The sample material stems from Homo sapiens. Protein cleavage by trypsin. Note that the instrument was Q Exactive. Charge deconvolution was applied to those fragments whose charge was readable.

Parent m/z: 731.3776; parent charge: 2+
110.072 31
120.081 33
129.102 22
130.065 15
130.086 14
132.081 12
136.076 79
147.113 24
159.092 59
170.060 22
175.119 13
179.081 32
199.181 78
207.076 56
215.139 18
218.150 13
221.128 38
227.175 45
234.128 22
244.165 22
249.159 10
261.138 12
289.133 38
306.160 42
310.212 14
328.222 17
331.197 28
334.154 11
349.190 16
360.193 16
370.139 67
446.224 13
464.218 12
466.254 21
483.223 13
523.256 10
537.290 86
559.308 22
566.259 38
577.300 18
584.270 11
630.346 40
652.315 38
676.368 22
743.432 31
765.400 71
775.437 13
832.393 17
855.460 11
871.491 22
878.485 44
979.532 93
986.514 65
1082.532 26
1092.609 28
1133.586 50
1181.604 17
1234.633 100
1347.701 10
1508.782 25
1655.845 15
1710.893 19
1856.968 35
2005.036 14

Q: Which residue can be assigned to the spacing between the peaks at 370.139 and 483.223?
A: For a gap of 113.084, the match is leucine or isoleucine (L/I), with residue mass 113.084.

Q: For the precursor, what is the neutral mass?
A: Applying (m/z − 1.00728) × 2 yields 1460.741 Da.

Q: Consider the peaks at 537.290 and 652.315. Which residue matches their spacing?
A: A difference of 115.025 is observed; it matches aspartate (D), residue mass 115.027.

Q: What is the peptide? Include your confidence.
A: (carb)-YYITIIDAPGHR [probable]

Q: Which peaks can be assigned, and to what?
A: 175.119 y1+, 466.254 y4+, 537.290 y5+, 652.315 y6+, 765.400 y7+, 878.485 y8+, 979.532 y9+, 1092.609 y10+, 207.076 b1+, 370.139 b2+, 483.223 b3+, 584.270 b4+, 566.259 b4-H2O+, 179.081 a1+, 310.212 int. ITI-H2O, 328.222 int. ITI, 110.072 H immonium, 136.076 Y immonium

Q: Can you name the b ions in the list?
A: b1, b2, b3 and b4.

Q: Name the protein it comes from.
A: Elongation factor 1-alpha 2 (EEF1A2, Q05639), residues 85 to 96.

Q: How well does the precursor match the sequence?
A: theoretical_mz=731.3779; error=-0.4 ppm.

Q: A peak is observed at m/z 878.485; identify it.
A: Peak at m/z 878.485, assigned y8+: the last 8 residues (IIDAPGHR), charge 1+.